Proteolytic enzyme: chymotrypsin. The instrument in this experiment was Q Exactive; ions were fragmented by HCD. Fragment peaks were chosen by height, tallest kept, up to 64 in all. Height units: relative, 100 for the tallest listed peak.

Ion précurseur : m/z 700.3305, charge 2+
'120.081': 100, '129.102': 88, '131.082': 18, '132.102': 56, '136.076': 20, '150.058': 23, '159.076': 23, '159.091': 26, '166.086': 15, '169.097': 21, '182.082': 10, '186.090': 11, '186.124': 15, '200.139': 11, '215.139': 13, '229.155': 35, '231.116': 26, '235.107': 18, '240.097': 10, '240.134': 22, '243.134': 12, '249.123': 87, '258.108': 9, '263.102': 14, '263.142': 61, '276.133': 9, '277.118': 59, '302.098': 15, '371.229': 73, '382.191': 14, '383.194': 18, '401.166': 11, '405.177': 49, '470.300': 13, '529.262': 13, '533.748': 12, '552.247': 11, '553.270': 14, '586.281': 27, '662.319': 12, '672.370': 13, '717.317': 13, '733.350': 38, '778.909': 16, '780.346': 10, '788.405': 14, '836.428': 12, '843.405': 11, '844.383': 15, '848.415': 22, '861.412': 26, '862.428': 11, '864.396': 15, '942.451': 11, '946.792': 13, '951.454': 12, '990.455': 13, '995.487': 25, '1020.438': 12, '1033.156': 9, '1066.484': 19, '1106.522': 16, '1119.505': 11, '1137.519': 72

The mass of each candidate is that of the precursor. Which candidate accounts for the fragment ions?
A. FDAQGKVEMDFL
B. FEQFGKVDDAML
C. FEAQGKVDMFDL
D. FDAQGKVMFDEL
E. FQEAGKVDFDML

B fits best. Matching the b and y ions to the spectrum gives 2 for A, 12 for B, 2 for C, 2 for D and 6 for E.

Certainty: 99%
Fragment assignments: 120.081 -> imm(F); 132.102 -> y1+; 186.124 -> internal GK; 240.097 -> internal EQ-H2O; 249.123 -> a2+; 258.108 -> internal EQ; 263.142 -> y2+; 276.133 -> internal QF; 277.118 -> b2+; 302.098 -> internal DDA; 401.166 -> internal VDDA; 405.177 -> b3+; 533.748 -> b9++; 552.247 -> b4+; 553.270 -> y10-H2O++; 836.428 -> b7+; 848.415 -> y8+; 951.454 -> b8+; 995.487 -> y9+; 1066.484 -> b9+; 1106.522 -> y10-NH3+; 1119.505 -> b10-H2O+; 1137.519 -> b10+